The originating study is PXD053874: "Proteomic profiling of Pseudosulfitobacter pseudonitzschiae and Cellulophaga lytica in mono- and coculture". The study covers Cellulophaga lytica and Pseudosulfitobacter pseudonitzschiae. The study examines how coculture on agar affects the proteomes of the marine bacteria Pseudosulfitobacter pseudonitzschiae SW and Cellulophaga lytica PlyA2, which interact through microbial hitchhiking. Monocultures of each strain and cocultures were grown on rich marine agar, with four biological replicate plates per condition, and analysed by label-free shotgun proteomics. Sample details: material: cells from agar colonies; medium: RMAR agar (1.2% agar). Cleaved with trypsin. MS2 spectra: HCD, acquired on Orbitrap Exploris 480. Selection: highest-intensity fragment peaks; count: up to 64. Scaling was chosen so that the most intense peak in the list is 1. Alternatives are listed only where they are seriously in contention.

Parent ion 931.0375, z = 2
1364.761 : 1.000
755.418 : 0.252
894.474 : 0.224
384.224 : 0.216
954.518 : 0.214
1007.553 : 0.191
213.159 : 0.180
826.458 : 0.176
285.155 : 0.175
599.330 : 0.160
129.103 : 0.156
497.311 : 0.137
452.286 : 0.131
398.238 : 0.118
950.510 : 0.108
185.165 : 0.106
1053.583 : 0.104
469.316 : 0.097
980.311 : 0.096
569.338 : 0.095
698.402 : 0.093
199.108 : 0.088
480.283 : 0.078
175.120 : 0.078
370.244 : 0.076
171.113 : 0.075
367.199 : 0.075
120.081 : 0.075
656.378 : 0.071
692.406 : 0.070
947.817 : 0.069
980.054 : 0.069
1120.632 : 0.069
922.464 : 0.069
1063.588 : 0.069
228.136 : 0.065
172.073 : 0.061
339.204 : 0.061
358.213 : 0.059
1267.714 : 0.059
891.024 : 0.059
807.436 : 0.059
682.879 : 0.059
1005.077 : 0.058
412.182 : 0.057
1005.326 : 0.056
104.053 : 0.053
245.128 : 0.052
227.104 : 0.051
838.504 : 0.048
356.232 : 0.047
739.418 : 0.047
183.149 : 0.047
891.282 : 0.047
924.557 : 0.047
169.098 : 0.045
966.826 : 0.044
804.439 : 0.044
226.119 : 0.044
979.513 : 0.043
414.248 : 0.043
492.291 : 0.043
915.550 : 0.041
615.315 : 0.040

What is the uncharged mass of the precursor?
Using (m/z − 1.00728) × 2, the mass is 1860.060 Da.

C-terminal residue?
R = arginine.

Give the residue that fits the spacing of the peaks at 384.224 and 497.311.
The gap equals 113.087 and corresponds to leucine or isoleucine (L/I), which has a residue mass of 113.084.

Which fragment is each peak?
y1 +R 175.12
y4 +GFI 492.29
y6 +TV 692.41
y7 +D 807.44
y8 +S 894.47
y9 +L 1007.55
y10 +L 1120.63
y11 +F 1267.71
y12 +P 1364.76
y12^2 682.88
y13^2 +L 739.42
b2 +VL 213.16
b4 +GN 384.22
b5 +L 497.31
b4-NH3 367.20
b5-NH3 480.28
a2 185.17
a4 356.23
a5 469.32
int LG 171.11
int GN 172.07
int NL 228.14
int PF 245.13
int LGN 285.16
int LPF 358.21
int LGNL 398.24
imm F 120.08

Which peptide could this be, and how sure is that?
  VLGNLPFLLSDTVGFIR [high, 99%]

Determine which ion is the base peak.
m/z 1364.761 represents y12, namely the last 12 residues (PFLLSDTVGFIR), charge 1+.

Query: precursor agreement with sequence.
Theoretical m/z 931.0327; mass error +5.1 ppm.

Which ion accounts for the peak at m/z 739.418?
m/z 739.418 represents y13^2, namely the last 13 residues (LPFLLSDTVGFIR), charge 2+.